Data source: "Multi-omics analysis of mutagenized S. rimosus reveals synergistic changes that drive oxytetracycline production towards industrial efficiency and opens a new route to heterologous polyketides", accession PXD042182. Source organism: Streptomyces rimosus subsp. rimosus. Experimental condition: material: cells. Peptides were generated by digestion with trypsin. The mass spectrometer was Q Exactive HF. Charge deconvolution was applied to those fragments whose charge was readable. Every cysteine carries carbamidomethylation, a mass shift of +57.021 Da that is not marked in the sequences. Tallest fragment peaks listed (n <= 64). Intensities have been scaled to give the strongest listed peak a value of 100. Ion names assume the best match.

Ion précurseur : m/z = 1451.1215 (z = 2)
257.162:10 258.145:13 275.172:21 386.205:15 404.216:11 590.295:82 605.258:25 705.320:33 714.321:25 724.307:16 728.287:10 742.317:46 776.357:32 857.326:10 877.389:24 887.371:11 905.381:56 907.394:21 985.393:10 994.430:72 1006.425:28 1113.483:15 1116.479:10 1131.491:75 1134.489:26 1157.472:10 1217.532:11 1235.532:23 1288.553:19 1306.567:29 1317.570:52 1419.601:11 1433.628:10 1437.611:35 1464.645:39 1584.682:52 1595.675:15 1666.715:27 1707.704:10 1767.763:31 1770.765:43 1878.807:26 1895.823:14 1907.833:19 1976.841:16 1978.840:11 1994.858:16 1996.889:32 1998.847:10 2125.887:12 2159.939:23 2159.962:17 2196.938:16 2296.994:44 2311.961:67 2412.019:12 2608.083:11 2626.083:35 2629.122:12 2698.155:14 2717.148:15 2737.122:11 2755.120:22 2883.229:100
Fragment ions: 257.162 -> y_2-H2O+, 258.145 -> y_2-NH3+, 275.172 -> y_2+, 386.205 -> y_3-H2O+, 404.216 -> y_3+, 590.295 -> y_4+, 605.258 -> b_6+, 705.320 -> y_5+, 714.321 -> a_7+, 724.307 -> b_7-H2O+, 742.317 -> b_7+, 776.357 -> y_6+, 877.389 -> a_8+, 887.371 -> b_8-H2O+, 905.381 -> b_8+, 907.394 -> y_7+, 994.430 -> y_8+, 1006.425 -> b_9+, 1113.483 -> y_9-H2O+, 1116.479 -> b_10-H2O+, 1131.491 -> y_9+, 1134.489 -> b_10+, 1217.532 -> b_11-H2O+, 1235.532 -> b_11+, 1288.553 -> b_12-H2O+, 1306.567 -> b_12+, 1317.570 -> y_10+, 1419.601 -> b_13-H2O+, 1437.611 -> b_13+, 1464.645 -> y_11+, 1584.682 -> b_14+, 1595.675 -> y_12+, 1666.715 -> y_13+, 1767.763 -> y_14+, 1770.765 -> b_15+, 1878.807 -> y_15-NH3+, 1895.823 -> y_15+, 1907.833 -> b_16+, 1976.841 -> b_17-H2O+, 1978.840 -> y_16-H2O+, 1994.858 -> b_17+, 1996.889 -> y_16+, 2125.887 -> b_18+, 2159.939 -> y_17+, 2196.938 -> b_19+, 2296.994 -> y_18+, 2311.961 -> b_20+, 2412.019 -> y_19+, 2717.148 -> y_22+, 2737.122 -> b_23-H2O+, 2755.120 -> b_23+
Matches:
- SPSFADHYTQTAMFWHSMADWEQK	confident, 99%
Monoisotopic mass: 2900.2323 Da | Share of listed intensity explained: 85% | Backbone bonds with an ion: 20 of 23 | From protein: Catalase (katE, A0ABY3ZCM1) | Protein positions: 437-460 | Observed mass: 2900.228 Da | Stretches of unproven order: S1-P2, S3-A5